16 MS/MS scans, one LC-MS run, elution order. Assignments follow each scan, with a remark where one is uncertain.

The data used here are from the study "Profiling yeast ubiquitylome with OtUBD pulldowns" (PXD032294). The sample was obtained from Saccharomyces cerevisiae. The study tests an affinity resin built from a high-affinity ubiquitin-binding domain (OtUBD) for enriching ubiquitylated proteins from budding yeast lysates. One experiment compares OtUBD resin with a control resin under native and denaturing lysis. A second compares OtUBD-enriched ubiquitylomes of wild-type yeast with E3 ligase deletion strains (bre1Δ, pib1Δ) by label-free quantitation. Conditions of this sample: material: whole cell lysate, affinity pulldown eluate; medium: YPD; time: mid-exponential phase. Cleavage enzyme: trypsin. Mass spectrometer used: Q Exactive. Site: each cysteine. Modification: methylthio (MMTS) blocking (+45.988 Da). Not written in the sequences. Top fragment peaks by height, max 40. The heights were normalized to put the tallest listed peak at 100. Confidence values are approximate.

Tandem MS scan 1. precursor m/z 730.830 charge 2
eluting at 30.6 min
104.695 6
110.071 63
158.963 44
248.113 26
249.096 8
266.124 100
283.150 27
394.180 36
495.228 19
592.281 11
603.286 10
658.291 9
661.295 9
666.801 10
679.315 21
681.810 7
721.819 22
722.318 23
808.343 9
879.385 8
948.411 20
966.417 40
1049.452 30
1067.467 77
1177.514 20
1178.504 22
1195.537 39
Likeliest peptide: none found

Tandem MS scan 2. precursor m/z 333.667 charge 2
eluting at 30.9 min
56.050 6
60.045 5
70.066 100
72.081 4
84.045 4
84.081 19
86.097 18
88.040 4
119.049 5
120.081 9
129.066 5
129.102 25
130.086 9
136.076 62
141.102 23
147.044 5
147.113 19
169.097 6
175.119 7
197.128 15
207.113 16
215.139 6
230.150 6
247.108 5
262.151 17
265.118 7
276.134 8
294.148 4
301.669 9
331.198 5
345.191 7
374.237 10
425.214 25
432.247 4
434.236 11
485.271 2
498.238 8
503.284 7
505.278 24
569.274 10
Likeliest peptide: none found

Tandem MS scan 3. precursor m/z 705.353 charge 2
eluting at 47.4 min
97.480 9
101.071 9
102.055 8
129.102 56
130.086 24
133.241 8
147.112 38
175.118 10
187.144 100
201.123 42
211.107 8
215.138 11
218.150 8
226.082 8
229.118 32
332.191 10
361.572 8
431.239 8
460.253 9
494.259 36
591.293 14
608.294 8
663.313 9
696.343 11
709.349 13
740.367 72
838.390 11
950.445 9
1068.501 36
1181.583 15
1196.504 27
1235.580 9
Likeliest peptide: none found

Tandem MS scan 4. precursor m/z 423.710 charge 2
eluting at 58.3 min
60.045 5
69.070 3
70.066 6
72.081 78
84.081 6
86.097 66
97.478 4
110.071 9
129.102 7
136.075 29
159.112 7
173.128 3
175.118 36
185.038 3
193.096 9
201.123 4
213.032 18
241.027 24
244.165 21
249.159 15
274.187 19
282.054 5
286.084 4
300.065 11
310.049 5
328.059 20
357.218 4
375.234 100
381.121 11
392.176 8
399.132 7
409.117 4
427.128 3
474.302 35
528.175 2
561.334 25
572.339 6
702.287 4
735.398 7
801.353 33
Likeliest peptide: not identified

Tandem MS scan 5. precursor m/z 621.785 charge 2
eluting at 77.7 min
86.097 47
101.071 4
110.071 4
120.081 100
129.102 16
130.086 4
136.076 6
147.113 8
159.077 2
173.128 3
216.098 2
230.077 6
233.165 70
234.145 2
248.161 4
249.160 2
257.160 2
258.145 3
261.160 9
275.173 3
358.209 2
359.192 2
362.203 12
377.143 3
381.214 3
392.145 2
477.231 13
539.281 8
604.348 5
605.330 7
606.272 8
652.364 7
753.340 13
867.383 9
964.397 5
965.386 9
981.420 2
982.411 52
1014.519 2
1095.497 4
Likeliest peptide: unassigned

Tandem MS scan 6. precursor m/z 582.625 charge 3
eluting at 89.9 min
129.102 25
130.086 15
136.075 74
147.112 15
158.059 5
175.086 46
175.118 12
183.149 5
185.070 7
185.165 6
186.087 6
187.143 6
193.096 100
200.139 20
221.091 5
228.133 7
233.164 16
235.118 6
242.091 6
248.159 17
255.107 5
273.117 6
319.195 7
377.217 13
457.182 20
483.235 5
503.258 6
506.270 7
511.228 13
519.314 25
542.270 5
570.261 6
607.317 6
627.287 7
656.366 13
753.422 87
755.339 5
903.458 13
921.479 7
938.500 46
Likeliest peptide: no confident match

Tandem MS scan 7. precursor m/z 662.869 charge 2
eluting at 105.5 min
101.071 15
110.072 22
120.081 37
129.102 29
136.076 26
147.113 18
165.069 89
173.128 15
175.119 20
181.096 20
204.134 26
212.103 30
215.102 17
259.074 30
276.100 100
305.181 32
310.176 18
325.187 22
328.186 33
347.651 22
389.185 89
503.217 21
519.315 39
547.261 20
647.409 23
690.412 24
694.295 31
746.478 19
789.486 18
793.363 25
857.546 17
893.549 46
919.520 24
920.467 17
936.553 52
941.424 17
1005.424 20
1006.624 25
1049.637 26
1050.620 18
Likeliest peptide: unidentified

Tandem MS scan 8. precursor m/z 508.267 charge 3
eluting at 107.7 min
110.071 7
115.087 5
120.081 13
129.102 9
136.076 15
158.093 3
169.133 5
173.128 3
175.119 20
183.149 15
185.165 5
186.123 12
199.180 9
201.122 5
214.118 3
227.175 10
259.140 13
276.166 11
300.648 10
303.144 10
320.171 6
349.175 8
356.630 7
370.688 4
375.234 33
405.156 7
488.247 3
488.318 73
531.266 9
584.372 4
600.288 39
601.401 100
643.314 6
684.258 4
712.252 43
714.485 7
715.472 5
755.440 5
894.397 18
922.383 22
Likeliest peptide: unidentified

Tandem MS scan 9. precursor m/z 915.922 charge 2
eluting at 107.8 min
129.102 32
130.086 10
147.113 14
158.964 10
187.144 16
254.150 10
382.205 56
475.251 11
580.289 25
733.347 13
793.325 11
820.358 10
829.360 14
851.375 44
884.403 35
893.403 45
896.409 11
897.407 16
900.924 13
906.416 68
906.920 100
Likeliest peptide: unknown

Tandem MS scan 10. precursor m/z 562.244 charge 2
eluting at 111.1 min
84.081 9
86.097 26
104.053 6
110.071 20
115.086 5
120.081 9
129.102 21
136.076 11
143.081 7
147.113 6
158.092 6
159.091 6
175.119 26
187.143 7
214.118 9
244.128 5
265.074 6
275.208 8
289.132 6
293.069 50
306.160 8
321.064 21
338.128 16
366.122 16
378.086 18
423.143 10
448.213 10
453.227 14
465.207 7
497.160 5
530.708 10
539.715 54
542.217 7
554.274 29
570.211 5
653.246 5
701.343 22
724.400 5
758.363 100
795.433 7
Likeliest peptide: unidentified

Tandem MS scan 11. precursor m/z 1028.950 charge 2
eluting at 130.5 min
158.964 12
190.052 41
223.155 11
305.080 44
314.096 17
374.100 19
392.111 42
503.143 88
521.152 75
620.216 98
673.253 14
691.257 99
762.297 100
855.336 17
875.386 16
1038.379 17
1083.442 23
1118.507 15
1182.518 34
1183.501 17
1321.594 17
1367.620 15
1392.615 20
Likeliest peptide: none found

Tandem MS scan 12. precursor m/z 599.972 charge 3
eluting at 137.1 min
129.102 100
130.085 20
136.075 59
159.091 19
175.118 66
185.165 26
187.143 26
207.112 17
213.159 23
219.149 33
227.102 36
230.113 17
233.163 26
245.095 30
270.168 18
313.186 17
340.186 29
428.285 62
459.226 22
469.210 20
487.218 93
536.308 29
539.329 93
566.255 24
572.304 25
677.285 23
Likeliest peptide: no confident match

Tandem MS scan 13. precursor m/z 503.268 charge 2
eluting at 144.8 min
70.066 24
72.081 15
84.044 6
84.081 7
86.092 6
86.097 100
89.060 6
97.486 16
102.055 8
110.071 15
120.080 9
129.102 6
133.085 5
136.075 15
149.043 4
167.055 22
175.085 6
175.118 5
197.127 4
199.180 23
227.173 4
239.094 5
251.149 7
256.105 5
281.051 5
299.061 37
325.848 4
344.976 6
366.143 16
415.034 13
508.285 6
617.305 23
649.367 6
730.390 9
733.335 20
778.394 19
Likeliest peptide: INELM[Oxidation]ELK, 0.35
Identified fragments:
70.066 24 unassigned
72.081 15 unassigned
84.044 6 imm. E-H2O
84.081 7 imm. K-NH3
86.092 6 unassigned
86.097 100 imm. L/I
89.060 6 unassigned
97.486 16 unassigned
102.055 8 imm. E
110.071 15 unassigned
120.080 9 unassigned
129.102 6 y1-H2O
133.085 5 unassigned
136.075 15 unassigned
149.043 4 unassigned
167.055 22 unassigned
175.085 6 unassigned
175.118 5 unassigned
197.127 4 unassigned
199.180 23 unassigned
227.173 4 unassigned
239.094 5 unassigned
251.149 7 unassigned
256.105 5 unassigned
281.051 5 unassigned
299.061 37 unassigned
325.848 4 unassigned
344.976 6 unassigned
366.143 16 unassigned
415.034 13 unassigned
508.285 6 unassigned
617.305 23 b5
649.367 6 y5
730.390 9 unassigned
733.335 20 unassigned
778.394 19 y6

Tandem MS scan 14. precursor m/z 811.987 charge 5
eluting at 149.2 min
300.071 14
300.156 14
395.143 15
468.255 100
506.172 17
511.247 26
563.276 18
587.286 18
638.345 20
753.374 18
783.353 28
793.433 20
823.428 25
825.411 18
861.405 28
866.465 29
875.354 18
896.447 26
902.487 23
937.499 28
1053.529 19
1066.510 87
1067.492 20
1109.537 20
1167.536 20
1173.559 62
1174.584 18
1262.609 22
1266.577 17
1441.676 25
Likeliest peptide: unknown

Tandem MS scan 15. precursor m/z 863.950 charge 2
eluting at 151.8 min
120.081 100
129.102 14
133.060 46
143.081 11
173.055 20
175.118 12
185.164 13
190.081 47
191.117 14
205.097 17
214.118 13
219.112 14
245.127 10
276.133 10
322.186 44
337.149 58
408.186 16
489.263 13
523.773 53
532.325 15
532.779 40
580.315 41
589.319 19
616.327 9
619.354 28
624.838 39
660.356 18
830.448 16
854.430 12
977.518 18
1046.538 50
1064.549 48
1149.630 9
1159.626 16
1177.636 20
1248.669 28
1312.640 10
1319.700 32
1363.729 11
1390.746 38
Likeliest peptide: unassigned

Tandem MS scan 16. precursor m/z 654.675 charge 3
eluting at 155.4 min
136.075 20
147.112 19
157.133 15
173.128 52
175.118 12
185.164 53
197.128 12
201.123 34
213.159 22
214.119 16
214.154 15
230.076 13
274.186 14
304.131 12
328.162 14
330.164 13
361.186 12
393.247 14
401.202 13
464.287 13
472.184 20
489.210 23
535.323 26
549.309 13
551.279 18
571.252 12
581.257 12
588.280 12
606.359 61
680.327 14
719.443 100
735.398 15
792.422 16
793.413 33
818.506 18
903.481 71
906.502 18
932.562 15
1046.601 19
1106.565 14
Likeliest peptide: unknown
Seems to contain ions of: SLEAILVDMTSK (2+), giving 147.112 y1; 201.123 b2; 330.164 b3; 401.202 b4; 581.257 y5; 680.327 y6; 793.413 y7; 906.502 y8